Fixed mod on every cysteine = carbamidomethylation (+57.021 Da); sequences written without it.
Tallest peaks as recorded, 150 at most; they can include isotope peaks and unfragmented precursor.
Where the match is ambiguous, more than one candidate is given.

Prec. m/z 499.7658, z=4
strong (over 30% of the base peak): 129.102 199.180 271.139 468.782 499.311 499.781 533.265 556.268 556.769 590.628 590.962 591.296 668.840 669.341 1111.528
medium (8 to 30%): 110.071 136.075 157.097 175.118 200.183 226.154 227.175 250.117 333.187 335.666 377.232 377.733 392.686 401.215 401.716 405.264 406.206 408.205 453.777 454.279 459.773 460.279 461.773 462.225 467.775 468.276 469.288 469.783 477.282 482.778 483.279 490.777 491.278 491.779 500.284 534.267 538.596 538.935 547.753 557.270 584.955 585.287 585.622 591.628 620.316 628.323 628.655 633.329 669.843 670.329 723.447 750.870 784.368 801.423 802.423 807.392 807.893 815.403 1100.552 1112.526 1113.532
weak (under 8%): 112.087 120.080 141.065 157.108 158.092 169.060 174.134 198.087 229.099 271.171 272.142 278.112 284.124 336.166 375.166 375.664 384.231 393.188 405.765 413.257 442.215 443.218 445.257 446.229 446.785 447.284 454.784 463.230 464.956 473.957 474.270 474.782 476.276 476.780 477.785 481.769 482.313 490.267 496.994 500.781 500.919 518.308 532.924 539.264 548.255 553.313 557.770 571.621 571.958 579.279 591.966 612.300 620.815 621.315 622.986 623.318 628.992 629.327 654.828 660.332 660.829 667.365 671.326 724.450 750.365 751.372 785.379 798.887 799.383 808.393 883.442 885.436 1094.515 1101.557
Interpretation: LIGVNYPKPMVNHAEASR - 0.99
PTMs: none; Formula: C88H142N26O25S; Share of listed intensity explained: 64%; Protein's organism: Homo sapiens; Order taken from the database: P9-M10, A16-S17
Labelled peaks: 110.07 is immonium H, 112.09 is immonium R-NH3, 129.10 is internal GV-CO, 136.08 is immonium Y, 157.10 is internal GV, 157.11 is y_1-H2O, 158.09 is y_1-NH3, 175.12 is y_1, 199.18 is a_2, 200.18 is a_2+i, 226.15 is internal PK, 227.18 is b_2, 229.10 is internal PM, 250.12 is internal NY-CO, 271.14 is internal GVN, 272.14 is internal GVN+i, 278.11 is internal NY, 333.19 is y_3, 335.67 is y_6²⁺, 336.17 is y_6²⁺+i, 375.17 is internal NYP, 392.69 is y_7²⁺, 393.19 is y_7²⁺+i, 442.22 is y_8²⁺, 446.23 is y_12³⁺, 462.23 is y_4, 463.23 is y_4+i, 482.78 is b_9-H2O²⁺, 483.28 is b_9-H2O²⁺+i, 533.27 is y_5, 534.27 is y_5+i, 538.60 is y_14³⁺, 538.94 is y_14³⁺+i, 539.26 is y_14³⁺+2i, 547.75 is y_10-NH3²⁺, 548.26 is y_10-NH3²⁺+i, 553.31 is internal PKPMV, 556.27 is y_10²⁺, 556.77 is y_10²⁺+i, 557.27 is y_10²⁺+2i, 557.77 is y_10²⁺+3i, 571.62 is y_15³⁺, 590.63 is y_16³⁺, 590.96 is y_16³⁺+i, 591.30 is y_16³⁺+2i, 591.63 is y_16³⁺+3i, 620.32 is y_11²⁺, 620.82 is y_11²⁺+i, 621.32 is y_11²⁺+2i, 628.32 is y_17³⁺, 628.66 is y_17³⁺+i, 628.99 is y_17³⁺+2i, 629.33 is y_17³⁺+3i, 660.33 is y_12-NH3²⁺, 660.83 is y_12-NH3²⁺+i, 668.84 is y_12²⁺, 669.34 is y_12²⁺+i, 669.84 is y_12²⁺+2i, 670.33 is y_6, 750.37 is y_13²⁺, 750.87 is y_13²⁺+i, 751.37 is y_13²⁺+2i, 784.37 is y_7, 785.38 is y_7+i, 798.89 is y_14-NH3²⁺, 799.38 is y_14-NH3²⁺+i, 807.39 is y_14²⁺, 807.89 is y_14²⁺+i, 808.39 is y_14²⁺+2i, 883.44 is y_8, 885.44 is y_16²⁺, 1094.52 is y_10-NH3, 1111.53 is y_10, 1112.53 is y_10+i, 1113.53 is y_10+2i

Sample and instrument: The sample was obtained from Homo sapiens. For these spectra the fragmentation method was HCD.